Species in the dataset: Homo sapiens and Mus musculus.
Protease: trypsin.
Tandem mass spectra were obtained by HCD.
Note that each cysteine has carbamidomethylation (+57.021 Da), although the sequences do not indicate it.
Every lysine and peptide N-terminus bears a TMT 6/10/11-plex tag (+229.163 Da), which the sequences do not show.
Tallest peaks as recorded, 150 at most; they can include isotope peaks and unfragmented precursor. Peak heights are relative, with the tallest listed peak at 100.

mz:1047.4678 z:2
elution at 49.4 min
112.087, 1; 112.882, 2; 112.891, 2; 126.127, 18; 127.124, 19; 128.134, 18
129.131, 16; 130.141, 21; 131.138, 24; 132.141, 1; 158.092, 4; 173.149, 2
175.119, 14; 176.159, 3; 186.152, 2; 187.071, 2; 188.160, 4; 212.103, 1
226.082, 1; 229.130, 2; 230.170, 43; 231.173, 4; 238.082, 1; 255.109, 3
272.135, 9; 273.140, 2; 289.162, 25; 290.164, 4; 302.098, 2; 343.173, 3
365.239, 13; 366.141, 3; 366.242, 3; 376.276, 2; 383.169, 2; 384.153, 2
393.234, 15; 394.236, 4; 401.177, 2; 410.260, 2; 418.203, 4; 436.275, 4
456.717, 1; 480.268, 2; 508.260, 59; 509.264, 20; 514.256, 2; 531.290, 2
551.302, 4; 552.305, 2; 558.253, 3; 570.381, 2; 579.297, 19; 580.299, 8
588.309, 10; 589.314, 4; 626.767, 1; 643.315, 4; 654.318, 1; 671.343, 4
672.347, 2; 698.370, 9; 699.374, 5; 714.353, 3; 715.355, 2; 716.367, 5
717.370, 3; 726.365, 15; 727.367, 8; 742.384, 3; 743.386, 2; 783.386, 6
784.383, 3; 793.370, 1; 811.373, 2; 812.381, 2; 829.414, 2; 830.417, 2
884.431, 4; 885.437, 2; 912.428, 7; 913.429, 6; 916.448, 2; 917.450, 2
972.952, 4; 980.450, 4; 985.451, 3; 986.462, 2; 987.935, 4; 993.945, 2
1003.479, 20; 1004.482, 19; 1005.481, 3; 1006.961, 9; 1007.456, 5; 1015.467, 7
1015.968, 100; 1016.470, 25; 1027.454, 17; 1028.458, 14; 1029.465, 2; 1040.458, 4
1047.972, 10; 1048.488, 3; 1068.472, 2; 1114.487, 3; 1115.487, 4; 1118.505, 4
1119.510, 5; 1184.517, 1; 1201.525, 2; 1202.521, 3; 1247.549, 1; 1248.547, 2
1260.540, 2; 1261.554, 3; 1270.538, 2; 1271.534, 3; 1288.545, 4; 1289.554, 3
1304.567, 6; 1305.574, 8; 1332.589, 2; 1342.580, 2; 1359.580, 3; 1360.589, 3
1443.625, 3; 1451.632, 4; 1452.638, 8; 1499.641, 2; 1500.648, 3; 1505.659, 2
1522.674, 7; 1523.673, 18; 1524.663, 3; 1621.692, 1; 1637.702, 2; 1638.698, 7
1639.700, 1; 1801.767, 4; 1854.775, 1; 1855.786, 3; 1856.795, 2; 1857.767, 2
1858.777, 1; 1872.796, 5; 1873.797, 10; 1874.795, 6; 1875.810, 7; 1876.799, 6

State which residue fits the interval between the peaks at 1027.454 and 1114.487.
The gap comes to 87.033. The residue that fits is serine (S), residue mass 87.032.

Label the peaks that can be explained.
175.12 [y1 +R], 289.16 [y2 +N], 418.20 [y3 +E], 531.29 [y4 +I], 588.31 [y5 +G], 980.45 [y9], 393.23 [b1 +Y], 508.26 [b2 +D], 579.30 [b3 +A], 726.37 [b4 +F], 783.39 [b5 +G], 912.43 [b6 +E], 1027.45 [b7 +D], 1114.49 [b8 +S], 1201.53 [b9 +S], 1288.55 [b10 +S], 1359.58 [b11 +A], 158.09 [y1-NH3], 272.14 [y2-NH3], 401.18 [y3-NH3], 514.26 [y4-NH3], 671.34 [y6-CH4SO], 742.38 [y7-CH4SO], 829.41 [y8-CH4SO], 916.45 [y9-CH4SO], 1003.48 [y10-CH4SO], 1118.51 [y11-CH4SO], 1247.55 [y12-CH4SO], 1304.57 [y13-CH4SO], 1451.63 [y14-CH4SO], 1522.67 [y15-CH4SO], 1637.70 [y16-CH4SO], 1270.54 [b10-H2O], 1499.64 [b13-CH4SO], 365.24 [a1], 480.27 [a2], 551.30 [a3], 698.37 [a4], 884.43 [a6], 1015.47 [parent-CH4SO^2], 302.10 [internal GED], 112.09 [imm(R-NH3)], 230.17 [tag ion], 126.13 [reporter], 127.12 [reporter], 128.13 [reporter], 129.13 [reporter], 130.14 [reporter], 131.14 [reporter], 132.14 [reporter M+1], 231.17 [tag ion M+1], 273.14 [y2-NH3 M+1], 290.16 [y2 M+1], 366.24 [a1 M+1], 394.24 [b1 M+1], 509.26 [b2 M+1], 552.31 [a3 M+1], 580.30 [b3 M+1], 589.31 [y5 M+1], 672.35 [y6-CH4SO M+1], 699.37 [a4 M+1], 727.37 [b4 M+1], 743.39 [y7-CH4SO M+1], 784.38 [b5 M+1], 830.42 [y8-CH4SO M+1], 885.44 [a6 M+1], 913.43 [b6 M+1], 917.45 [y9-CH4SO M+1], 1004.48 [y10-CH4SO M+1], 1005.48 [y10-CH4SO M+2], 1028.46 [b7 M+1], 1029.47 [b7 M+2], 1115.49 [b8 M+1], 1119.51 [y11-CH4SO M+1], 1202.52 [b9 M+1], 1248.55 [y12-CH4SO M+1], 1271.53 [b10-H2O M+1], 1289.55 [b10 M+1], 1305.57 [y13-CH4SO M+1], 1360.59 [b11 M+1], 1500.65 [b13-CH4SO M+1]

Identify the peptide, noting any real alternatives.
YDAFGEDSSSAM[+15.9949]GIENR (99%)

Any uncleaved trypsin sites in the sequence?
No missed sites.

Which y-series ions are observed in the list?
y1, y2, y3, y4, y5 and y9.